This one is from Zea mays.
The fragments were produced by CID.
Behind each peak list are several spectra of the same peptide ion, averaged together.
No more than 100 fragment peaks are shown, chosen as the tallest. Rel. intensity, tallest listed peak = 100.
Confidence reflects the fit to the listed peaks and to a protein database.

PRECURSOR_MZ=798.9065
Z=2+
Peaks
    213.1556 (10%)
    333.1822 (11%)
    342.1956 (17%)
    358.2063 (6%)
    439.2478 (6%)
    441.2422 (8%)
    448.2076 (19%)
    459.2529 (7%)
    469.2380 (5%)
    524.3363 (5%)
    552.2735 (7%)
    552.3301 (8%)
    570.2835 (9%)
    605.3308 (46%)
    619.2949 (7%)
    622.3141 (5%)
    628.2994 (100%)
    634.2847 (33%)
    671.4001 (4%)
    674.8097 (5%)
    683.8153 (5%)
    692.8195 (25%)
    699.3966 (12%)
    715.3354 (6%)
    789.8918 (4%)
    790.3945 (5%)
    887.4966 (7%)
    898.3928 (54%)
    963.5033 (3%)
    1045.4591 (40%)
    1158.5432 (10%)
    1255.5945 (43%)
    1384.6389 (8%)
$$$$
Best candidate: VLEPLFTYWN[Deamidated]GTR
Confidence: secure
Next best: n/a
Modifications: deamidation on N10; Calculated mass: 1595.7984 Da; Order taken from the database: V1-L2, T7-Y8, G11-R13
Assignments:
- 628.2994: y10(2+)
- 898.3928: y7
- 1255.5945: y10
- 1045.4591: y8
- 634.2847: y5
- 692.8195: y11(2+)
- 448.2076: y4
- 342.1956: b3
- 699.3966: b6
- 333.1822: y3
- 1158.5432: y9
- 213.1556: b2
- 1384.6389: y11
- 552.3301: b5
- 619.2949: y10-18(2+)
- 459.2529: int(PLFT)
- 439.2478: b4
- 358.2063: int(PLF)
- 622.3141: int(PLFTY)
- 790.3945: parent-18(2+) iso1
- 683.8153: y11-18(2+)
- 524.3363: a5
- 671.4001: a6
- 789.8918: parent-18(2+)
- 963.5033: b8